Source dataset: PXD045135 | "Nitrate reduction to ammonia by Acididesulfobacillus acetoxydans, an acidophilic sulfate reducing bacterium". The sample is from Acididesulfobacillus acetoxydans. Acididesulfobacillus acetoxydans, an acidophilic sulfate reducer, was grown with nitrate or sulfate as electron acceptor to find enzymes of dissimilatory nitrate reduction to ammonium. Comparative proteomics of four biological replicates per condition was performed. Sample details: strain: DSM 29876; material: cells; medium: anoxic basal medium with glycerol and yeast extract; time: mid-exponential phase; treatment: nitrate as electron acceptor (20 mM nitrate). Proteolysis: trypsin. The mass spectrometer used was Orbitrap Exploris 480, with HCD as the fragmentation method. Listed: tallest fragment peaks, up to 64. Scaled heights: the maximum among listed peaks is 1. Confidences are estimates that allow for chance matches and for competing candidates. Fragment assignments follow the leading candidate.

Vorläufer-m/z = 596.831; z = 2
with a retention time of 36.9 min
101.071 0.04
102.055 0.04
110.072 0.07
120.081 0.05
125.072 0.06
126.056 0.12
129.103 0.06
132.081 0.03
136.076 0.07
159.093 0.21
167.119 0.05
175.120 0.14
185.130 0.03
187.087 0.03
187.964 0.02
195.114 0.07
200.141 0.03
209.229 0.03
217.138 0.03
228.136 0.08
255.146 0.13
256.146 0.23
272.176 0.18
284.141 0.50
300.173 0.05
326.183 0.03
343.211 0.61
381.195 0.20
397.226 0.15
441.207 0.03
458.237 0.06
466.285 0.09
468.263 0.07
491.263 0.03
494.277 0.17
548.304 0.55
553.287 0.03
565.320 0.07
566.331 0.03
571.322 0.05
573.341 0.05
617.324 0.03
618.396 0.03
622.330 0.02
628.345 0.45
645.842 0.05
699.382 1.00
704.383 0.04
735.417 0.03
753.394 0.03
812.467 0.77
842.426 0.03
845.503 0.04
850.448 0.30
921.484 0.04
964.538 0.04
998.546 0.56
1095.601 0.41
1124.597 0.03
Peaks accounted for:
m/z 175.12: y1 +R
m/z 272.18: y2 +P
m/z 343.21: y3 +A
m/z 458.24: y4 +D
m/z 571.32: y5 +L
m/z 628.35: y6 +G
m/z 699.38: y7 +A
m/z 812.47: y8 +I
m/z 998.55: y9 +W
m/z 1095.60: y10 +P
m/z 548.30: y10++
m/z 195.11: b2 +PP
m/z 381.20: b3 +W
m/z 494.28: b4 +I
m/z 565.32: b5 +A
m/z 735.42: b7 +GL
m/z 850.45: b8 +D
m/z 921.48: b9 +A
m/z 255.15: y2-NH3
m/z 326.18: y3-NH3
m/z 441.21: y4-NH3
m/z 491.26: y9-NH3++
m/z 167.12: a2
m/z 466.29: a4
m/z 185.13: internal-IA
m/z 256.15: internal-PW-CO
m/z 284.14: internal-PW
m/z 300.17: internal-WI
m/z 397.23: internal-PWI
m/z 468.26: internal-PWIA
m/z 159.09: immonium W
Top hit: PPWIAGLDAPR (99%)
PTMs: none
Formula: C56H85N15O14
Explained intensity: 86%
Backbone bonds with an ion: 10 of 10
Protein: Beta-lactamase superfamily domain protein (DEACI_4043, A0A8S0X7D2)
Location: 300-310
Neutral mass: 1191.647 Da
Order not fixed by the main ion series: none